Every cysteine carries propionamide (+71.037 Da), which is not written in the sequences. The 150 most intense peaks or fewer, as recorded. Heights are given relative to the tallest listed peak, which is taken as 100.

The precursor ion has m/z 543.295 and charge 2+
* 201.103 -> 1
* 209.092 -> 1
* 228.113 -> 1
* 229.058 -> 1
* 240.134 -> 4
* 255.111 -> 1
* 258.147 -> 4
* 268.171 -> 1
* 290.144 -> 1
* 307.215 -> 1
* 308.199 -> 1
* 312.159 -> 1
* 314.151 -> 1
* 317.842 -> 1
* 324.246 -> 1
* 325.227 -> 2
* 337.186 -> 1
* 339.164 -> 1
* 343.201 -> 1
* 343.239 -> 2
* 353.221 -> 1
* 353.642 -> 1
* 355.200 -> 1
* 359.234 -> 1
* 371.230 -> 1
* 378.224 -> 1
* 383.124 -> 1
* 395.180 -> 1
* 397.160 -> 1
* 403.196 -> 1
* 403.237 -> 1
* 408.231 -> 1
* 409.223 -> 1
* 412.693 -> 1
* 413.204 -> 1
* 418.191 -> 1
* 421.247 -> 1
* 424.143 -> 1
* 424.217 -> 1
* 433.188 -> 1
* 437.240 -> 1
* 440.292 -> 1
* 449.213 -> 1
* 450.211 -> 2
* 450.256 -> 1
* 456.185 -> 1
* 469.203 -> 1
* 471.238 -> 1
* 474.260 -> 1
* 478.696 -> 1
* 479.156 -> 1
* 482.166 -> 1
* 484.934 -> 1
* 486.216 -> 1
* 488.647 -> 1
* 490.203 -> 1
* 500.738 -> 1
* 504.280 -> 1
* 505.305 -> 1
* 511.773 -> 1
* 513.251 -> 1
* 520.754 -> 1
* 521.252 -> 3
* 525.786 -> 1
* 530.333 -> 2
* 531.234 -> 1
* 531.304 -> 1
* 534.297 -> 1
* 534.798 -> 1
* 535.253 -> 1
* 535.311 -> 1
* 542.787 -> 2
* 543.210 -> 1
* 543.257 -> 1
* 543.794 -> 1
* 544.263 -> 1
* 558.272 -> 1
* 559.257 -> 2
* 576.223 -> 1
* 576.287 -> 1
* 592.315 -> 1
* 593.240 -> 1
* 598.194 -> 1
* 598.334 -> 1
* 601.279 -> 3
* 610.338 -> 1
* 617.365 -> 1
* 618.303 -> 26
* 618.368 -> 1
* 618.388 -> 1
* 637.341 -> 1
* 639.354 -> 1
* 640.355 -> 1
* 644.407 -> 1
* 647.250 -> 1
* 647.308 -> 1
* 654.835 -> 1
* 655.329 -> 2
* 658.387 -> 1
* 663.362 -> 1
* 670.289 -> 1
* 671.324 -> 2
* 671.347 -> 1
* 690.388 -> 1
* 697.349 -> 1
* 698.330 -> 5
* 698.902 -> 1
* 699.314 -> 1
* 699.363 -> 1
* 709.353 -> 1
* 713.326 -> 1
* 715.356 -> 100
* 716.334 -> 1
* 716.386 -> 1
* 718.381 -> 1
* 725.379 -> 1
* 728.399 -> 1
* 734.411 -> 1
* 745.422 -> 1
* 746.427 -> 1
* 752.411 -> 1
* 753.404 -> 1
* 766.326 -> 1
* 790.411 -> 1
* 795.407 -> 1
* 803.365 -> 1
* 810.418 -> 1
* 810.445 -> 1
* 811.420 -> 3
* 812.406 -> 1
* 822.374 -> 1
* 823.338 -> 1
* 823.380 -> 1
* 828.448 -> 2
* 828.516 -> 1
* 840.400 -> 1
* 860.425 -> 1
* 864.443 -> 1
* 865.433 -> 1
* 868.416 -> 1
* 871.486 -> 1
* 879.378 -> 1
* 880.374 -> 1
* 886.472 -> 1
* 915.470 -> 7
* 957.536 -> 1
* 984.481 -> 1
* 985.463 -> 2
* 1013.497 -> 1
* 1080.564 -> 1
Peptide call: GLSLPPACTR (prob. 0.99)
Elemental formula: C46H80N14O14S | Share of listed intensity explained: 68% | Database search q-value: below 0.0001
Fragment annotation:
715.356  y(6)
618.303  y(5)
915.470  y(8)
698.330  y(6)-NH3
240.134  b(3)-H2O
258.147  b(3)
601.279  y(5)-NH3
811.420  y(7)-NH3
521.252  y(4)
828.448  y(7)
450.211  y(3)
353.221  b(4)-H2O
308.199  int LPP
697.349  y(6)-H2O
810.418  b(8)
534.297  parent-H2O²⁺
433.188  y(3)-NH3
371.230  b(4)

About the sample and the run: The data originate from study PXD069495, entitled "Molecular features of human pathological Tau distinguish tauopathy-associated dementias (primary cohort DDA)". The sample material stems from Homo sapiens. Protease: trypsin. Instrument used: timsTOF Pro.